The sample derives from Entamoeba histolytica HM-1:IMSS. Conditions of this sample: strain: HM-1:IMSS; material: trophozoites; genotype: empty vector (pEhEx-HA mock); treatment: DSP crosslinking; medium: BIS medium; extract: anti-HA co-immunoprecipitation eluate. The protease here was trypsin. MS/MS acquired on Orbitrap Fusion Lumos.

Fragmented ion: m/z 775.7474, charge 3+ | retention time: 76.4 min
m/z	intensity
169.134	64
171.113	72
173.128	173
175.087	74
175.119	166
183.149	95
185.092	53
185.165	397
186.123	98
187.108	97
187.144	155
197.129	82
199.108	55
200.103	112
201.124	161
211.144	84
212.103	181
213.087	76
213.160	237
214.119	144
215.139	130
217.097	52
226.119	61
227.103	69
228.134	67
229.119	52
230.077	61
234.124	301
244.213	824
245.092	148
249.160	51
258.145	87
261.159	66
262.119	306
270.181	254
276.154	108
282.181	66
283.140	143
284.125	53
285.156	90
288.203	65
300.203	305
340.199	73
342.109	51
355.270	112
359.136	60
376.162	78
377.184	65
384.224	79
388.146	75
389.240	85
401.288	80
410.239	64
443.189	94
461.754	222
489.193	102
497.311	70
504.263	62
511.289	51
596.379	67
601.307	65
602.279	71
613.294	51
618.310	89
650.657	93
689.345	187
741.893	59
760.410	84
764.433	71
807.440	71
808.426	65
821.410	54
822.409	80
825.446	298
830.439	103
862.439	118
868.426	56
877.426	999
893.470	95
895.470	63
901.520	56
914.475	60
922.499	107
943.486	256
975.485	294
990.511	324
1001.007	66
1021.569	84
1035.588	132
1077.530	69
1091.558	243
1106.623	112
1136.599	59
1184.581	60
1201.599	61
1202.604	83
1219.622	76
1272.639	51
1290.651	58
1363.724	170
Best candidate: VIGINVNDPLAQTITSANDIEK, probability 99%
Theoretical neutral mass: 2324.2224 Da | Precursor mass error: -0.9 ppm | Backbone bonds with an ion: 17 of 21 | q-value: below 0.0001 | Taxon: Entamoeba histolytica | Order not shown by the fragments: V1-I2, I4-N5, T15-S16, E21-K22
Annotated peaks:
a2+: 185.165
b2+: 213.160
y2-H2O+: 258.145
b3+: 270.181
y2+: 276.154
internal PLA: 282.181
internal GIN: 285.156
internal GINV: 384.224
internal SAND: 388.146
y3+: 389.240
internal PLAQ: 410.239
internal NVND: 443.189
b5+: 497.311
y4+: 504.263
internal PLAQT: 511.289
b6+: 596.379
y11-H2O++: 601.307
y5+: 618.310
y6+: 689.345
y14-H2O++: 741.893
b8-H2O+: 807.440
y15++: 808.426
b8+: 825.446
y8+: 877.426
b9+: 922.499
y9+: 990.511
b10+: 1035.588
y10+: 1091.558
b11+: 1106.623
y11-H2O+: 1201.599
y11-NH3+: 1202.604
y11+: 1219.622
y12-H2O+: 1272.639
y12+: 1290.651
Further peaks fit a co-eluting peptide: NFNPEGM(ox)GVGGLDKEFTDILR (3+, m/z 775.71): y1+ 175.119, b2+ 262.119, y2+ 288.203, b3+ 376.162, y3+ 401.288, y6+ 764.433, y7+ 893.470, y8+ 1021.569, y9+ 1136.599, y12+ 1363.724